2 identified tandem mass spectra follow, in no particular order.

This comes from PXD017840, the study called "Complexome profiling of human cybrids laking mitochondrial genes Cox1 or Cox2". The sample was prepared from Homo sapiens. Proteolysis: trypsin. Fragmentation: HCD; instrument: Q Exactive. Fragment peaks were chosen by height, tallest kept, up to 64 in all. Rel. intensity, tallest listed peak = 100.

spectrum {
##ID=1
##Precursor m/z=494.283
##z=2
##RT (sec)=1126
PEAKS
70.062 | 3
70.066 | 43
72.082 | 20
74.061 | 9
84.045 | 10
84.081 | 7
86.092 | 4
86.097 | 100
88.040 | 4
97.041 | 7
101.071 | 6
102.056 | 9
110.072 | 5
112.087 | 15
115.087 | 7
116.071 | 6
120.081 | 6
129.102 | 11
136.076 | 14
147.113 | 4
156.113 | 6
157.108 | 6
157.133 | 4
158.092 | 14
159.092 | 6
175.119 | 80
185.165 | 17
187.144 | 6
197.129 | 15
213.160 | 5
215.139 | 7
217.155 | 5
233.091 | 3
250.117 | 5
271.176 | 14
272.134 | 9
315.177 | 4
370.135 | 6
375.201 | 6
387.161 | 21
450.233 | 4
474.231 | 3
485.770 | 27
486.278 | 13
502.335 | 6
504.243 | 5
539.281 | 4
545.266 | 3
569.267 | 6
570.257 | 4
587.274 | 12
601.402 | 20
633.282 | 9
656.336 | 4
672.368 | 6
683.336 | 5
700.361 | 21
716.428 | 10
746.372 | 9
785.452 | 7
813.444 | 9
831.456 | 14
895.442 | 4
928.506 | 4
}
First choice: RDDVTLLR
Posterior probability: 99%
Intensity explained: 64%
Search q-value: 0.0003
Protein: Early endosome antigen 1 (EEA1, Q15075)
Peak assignments:
| m/z | ion |
|---|---|
| 72.082 | imm(V) |
| 74.061 | imm(T) |
| 86.097 | imm(L/I) |
| 88.040 | imm(D) |
| 112.087 | imm(R-NH3) |
| 157.108 | y1-H2O |
| 158.092 | y1-NH3 |
| 175.119 | y1 |
| 187.144 | TL-CO internal |
| 197.129 | TL-H2O internal |
| 215.139 | TL internal |
| 271.176 | y2-NH3 |
| 272.134 | b2 |
| 370.135 | b3-NH3 |
| 387.161 | b3 |
| 485.770 | prec-NH3^2+ |
| 502.335 | y4 |
| 569.267 | b5-H2O |
| 570.257 | b5-NH3 |
| 587.274 | b5 |
| 601.402 | y5 |
| 672.368 | a6 |
| 683.336 | b6-NH3 |
| 700.361 | b6 |
| 716.428 | y6 |
| 785.452 | a7 |
| 813.444 | b7 |
| 831.456 | y7 |

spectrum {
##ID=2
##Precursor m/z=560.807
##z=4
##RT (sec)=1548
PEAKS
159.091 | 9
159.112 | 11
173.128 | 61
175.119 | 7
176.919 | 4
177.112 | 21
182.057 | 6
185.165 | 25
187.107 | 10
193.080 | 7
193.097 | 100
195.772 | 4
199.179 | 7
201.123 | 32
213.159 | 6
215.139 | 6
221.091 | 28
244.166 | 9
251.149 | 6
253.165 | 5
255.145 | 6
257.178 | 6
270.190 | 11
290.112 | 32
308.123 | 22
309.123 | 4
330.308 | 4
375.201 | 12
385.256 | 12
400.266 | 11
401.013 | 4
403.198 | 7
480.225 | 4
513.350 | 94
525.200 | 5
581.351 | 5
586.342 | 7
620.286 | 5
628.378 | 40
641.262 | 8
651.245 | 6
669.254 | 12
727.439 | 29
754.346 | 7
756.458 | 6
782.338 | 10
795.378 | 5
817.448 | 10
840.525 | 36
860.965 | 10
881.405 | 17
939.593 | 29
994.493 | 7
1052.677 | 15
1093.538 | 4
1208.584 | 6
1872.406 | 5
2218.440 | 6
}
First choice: GYSLVSGGTDNHLVLVDLRPK
Posterior probability: 99%
Intensity explained: 73%
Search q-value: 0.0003
Protein: Serine hydroxymethyltransferase, mitochondrial (SHMT2, P34897)
Peak assignments:
| m/z | ion |
|---|---|
| 159.112 | VS-CO internal |
| 173.128 | SL-CO internal |
| 185.165 | LV-CO internal |
| 187.107 | VS internal |
| 193.097 | a2 |
| 201.123 | SL internal |
| 213.159 | LV internal |
| 221.091 | b2 |
| 244.166 | y2 |
| 251.149 | HL internal |
| 257.178 | y4^2+ |
| 270.190 | LR internal |
| 290.112 | b3-H2O |
| 308.123 | b3 |
| 400.266 | y3 |
| 403.198 | b4-H2O |
| 513.350 | y4 |
| 628.378 | y5 |
| 727.439 | y6 |
| 817.448 | y15^2+ |
| 840.525 | y7 |
| 860.965 | y16^2+ |
| 939.593 | y8 |
| 1052.677 | y9 |